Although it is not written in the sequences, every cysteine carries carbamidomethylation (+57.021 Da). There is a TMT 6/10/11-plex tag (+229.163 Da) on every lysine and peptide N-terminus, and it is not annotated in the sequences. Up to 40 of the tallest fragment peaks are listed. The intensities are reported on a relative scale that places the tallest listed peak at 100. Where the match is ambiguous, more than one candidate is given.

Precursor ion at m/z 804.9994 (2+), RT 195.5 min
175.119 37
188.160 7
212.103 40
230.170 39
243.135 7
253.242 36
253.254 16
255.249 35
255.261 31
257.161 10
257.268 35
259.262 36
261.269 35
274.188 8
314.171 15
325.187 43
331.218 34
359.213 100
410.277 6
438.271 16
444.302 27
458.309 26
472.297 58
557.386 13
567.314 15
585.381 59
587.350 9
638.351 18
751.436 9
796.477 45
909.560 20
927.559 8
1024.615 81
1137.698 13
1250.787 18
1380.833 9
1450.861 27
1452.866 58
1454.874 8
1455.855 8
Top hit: EIIPNILEAIVR (very strong, 99%)
Modified residues: only the fixed ones; Molecular formula: C71[13C]4H130N17[15N]O20; Mass error: +1.8 ppm; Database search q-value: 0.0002; Source protein: Mitochondrial import inner membrane translocase subunit TIM44 (MGAL_10B046985, A0A8B6H3K7)
Explained peaks: 359.213: b1+, 1024.615: y9+, 585.381: b3+, 472.297: b2+, 796.477: b5+, 325.187: internal-IPN, 212.103: internal-PN, 230.170: tag ion, 175.119: y1+, 331.218: a1+, 444.302: a2+, 458.309: y4+, 909.560: b6+, 1250.787: y11+, 638.351: internal-PNILEA, 438.271: internal-IIPN, 567.314: internal-PNILE, 314.171: internal-LEA, 557.386: a3+, 1137.698: y10+, 257.161: y2-NH3+, 587.350: y5+, 274.188: y2+, 927.559: y8+, 243.135: internal-LE

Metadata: Biological source: Mytilus galloprovincialis. Experimental condition: material: oocytes; multiplexed conditions: seawater control, DMSO 1.5 M, ethylene glycol 1.5 M, each cryoprotectant with flash freezing or monitored slow freezing; fraction: 6. Digestion of the proteins employed trypsin. Analysis was carried out on LTQ Orbitrap Elite.